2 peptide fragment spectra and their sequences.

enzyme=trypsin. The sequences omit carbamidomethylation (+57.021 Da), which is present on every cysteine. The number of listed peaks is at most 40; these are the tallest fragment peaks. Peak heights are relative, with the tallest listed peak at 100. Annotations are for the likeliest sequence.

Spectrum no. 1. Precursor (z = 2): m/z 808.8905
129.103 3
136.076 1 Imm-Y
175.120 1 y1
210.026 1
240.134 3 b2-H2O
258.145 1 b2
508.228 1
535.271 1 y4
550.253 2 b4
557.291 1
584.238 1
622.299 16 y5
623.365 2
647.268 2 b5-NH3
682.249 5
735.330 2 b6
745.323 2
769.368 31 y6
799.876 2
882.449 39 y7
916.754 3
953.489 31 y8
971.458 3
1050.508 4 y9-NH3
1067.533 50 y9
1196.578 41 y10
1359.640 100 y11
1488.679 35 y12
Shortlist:
1) KEYENALFSCISR	0.99
Modifications: only the fixed ones
Residues the ladder does not order: C10-S12

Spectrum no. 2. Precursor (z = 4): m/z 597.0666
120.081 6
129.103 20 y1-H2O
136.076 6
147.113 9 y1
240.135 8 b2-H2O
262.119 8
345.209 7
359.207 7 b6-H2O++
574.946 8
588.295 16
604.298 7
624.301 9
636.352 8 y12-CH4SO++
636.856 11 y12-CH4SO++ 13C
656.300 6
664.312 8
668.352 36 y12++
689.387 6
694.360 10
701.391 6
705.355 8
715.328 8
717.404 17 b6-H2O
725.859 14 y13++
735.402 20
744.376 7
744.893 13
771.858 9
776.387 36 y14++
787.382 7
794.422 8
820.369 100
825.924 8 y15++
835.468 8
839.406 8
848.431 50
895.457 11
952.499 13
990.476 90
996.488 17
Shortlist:
1) EKNLLHVTDTGVGM(+15.99)TREELVK	0.90
Modifications: oxidation on M14
Residues the ladder does not order: E1-H6, T10-V20
Likely interfering peptide: GFGLSEEQAEK, 2+, precursor 597.79. Ions: b3 at 262.119, y5 at 604.298, y7 at 820.369, y9 at 990.476